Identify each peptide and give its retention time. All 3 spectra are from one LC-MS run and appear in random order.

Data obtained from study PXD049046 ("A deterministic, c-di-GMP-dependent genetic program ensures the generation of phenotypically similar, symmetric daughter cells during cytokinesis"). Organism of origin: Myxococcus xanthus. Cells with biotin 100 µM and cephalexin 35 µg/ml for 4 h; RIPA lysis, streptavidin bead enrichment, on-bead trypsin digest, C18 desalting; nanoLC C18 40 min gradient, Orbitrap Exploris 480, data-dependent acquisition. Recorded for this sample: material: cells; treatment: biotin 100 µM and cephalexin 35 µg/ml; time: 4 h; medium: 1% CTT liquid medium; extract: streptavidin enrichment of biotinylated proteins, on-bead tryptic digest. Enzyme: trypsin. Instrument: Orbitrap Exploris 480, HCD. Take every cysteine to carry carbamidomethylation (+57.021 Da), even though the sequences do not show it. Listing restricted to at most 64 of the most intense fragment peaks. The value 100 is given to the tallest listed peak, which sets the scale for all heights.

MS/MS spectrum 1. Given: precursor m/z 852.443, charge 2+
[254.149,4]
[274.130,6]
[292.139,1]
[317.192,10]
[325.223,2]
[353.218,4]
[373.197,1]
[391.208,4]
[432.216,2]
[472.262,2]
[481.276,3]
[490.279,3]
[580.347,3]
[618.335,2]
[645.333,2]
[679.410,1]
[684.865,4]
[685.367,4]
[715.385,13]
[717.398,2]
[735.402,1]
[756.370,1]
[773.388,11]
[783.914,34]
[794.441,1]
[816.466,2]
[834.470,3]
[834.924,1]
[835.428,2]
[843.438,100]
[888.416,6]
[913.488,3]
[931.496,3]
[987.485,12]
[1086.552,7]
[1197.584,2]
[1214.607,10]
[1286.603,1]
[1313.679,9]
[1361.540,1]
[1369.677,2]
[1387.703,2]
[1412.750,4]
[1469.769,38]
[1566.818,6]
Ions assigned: 317.192 -> y3; 432.216 -> y4; 645.333 -> y6; 773.388 -> y7; 888.416 -> y8; 987.485 -> y9; 1086.552 -> y10; 1214.607 -> y11; 1313.679 -> y12; 1412.750 -> y13; 1469.769 -> y14; 1566.818 -> y15; 783.914 -> y15 2+; 292.139 -> b3; 391.208 -> b4; 490.279 -> b5; 618.335 -> b6; 717.398 -> b7; 816.466 -> b8; 931.496 -> b9; 1387.703 -> b13; 1197.584 -> y11-NH3; 274.130 -> b3-H2O; 373.197 -> b4-H2O; 472.262 -> b5-H2O; 913.488 -> b9-H2O; 1369.677 -> b13-H2O; 843.438 -> prec-H2O 2+; 254.149 -> internal PGV; 353.218 -> internal PGVV; 481.276 -> internal PGVVQ; 580.347 -> internal PGVVQV
Possible sequences:
1) HPGVVQVVDQNVDAAR (prob. 99%)
RT (min): 20.2

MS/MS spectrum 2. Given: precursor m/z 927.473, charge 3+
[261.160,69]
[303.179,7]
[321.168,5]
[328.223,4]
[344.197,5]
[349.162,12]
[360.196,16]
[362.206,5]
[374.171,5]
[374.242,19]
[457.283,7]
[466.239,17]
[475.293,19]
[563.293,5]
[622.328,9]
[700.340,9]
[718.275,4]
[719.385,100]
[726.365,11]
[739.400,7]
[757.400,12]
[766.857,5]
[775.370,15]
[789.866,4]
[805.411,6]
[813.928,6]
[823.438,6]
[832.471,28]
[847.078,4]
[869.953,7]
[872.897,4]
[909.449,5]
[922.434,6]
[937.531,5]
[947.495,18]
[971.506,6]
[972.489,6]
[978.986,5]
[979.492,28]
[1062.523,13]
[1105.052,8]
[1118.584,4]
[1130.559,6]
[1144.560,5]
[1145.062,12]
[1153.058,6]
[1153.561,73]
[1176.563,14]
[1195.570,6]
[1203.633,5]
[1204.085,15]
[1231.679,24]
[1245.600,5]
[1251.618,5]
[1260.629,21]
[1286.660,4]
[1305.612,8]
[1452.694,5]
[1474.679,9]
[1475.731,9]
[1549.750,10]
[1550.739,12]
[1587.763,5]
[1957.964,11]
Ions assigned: 303.179 -> y3; 466.239 -> y4; 622.328 -> y6; 719.385 -> y7; 360.196 -> y7 2+; 832.471 -> y8; 947.495 -> y9; 1062.523 -> y10; 1176.563 -> y11; 1305.612 -> y12; 1452.694 -> y13; 1549.750 -> y14; 775.370 -> y14 2+; 1957.964 -> y18; 979.492 -> y18 2+; 1105.052 -> y21 2+; 1153.561 -> y22 2+; 1204.085 -> y23 2+; 1260.629 -> y24 2+; 261.160 -> b2; 374.242 -> b3; 475.293 -> b4; 823.438 -> b8; 1118.584 -> b11; 1231.679 -> b12; 766.857 -> y14-NH3 2+; 922.434 -> y17-NH3 2+; 1144.560 -> y22-H2O 2+; 1145.062 -> y22-NH3 2+; 1195.570 -> y23-NH3 2+; 1251.618 -> y24-H2O 2+; 457.283 -> b4-H2O; 328.223 -> internal LLT; 349.162 -> internal PGGH; 374.171 -> internal PFE
Possible sequences:
1) FLLTPGGHPPTLPFENN(deam)DLPGVYAGR (prob. 98%)
RT (min): 35.2

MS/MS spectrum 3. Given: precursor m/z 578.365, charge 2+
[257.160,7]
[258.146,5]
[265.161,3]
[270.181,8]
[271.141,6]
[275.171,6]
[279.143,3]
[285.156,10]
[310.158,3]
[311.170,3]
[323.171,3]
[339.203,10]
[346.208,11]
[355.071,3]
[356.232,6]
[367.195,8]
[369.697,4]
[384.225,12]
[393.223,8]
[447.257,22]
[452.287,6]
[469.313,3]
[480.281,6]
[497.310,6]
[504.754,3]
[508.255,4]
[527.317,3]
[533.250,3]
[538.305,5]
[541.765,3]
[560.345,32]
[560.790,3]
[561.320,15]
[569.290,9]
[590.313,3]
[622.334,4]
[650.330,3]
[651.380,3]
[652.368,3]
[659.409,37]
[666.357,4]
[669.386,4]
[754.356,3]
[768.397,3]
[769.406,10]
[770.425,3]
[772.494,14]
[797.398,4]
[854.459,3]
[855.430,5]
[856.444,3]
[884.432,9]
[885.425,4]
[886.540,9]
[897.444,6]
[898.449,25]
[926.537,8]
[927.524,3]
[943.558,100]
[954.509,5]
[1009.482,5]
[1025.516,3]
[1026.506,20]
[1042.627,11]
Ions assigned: 275.171 -> y2; 346.208 -> y3; 447.257 -> y4; 560.345 -> y5; 659.409 -> y6; 772.494 -> y7; 886.540 -> y8; 943.558 -> y9; 1042.627 -> y10; 270.181 -> b3; 384.225 -> b4; 497.310 -> b5; 257.160 -> y2-H2O; 258.146 -> y2-NH3; 926.537 -> y9-NH3; 367.195 -> b4-NH3; 480.281 -> b5-NH3; 356.232 -> a4; 469.313 -> a5; 271.141 -> internal VGN; 285.156 -> internal GNL
Possible sequences:
1) LVGNLVLTAQK (prob. 90%)
RT (min): 21.8